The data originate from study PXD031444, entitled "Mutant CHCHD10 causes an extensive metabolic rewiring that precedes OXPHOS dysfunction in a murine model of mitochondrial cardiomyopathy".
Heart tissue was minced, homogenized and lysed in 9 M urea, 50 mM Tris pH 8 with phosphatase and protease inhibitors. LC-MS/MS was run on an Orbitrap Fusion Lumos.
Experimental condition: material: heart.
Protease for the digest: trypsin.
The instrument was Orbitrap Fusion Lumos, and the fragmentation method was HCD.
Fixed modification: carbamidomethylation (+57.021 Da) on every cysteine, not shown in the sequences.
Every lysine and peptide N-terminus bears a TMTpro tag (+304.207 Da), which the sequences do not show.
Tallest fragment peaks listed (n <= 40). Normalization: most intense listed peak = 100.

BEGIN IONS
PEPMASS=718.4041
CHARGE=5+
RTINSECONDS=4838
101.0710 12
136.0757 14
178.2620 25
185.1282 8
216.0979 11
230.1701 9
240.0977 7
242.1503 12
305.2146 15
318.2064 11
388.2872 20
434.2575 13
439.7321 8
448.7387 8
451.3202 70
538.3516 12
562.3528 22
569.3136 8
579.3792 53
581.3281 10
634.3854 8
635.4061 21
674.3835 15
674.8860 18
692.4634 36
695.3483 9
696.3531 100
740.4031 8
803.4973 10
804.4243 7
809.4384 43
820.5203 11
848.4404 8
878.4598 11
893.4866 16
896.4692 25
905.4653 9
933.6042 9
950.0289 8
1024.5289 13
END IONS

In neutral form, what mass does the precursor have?
Neutral mass: 3586.984 Da; formula: (m/z − 1.00728) × 5.

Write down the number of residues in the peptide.
Length: 23 residues.

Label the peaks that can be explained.
- y1, 451.32
- y2, 579.38
- y3, 692.46
- y4, 820.52
- y5, 933.60
- b1, 434.26
- b2, 581.33
- b3, 696.35
- b4, 809.44
- b5, 896.47
- b6, 1024.53
- b10^2, 893.49
- b11^2, 950.03
- y2-17, 562.35
- y4-17, 803.50
- b5-18, 878.46
- internal AL, 185.13
- internal SQ, 216.10
- internal LQ, 242.15
- internal NSK, 634.39
- imm. Q, 101.07
- tag ion, 305.21

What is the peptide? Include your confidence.
EFDISQQNSKIEDEQALALQLQK
Reliability: confident

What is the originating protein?
Myosin-6 (Myh6, Q02566), residues 1086 to 1108.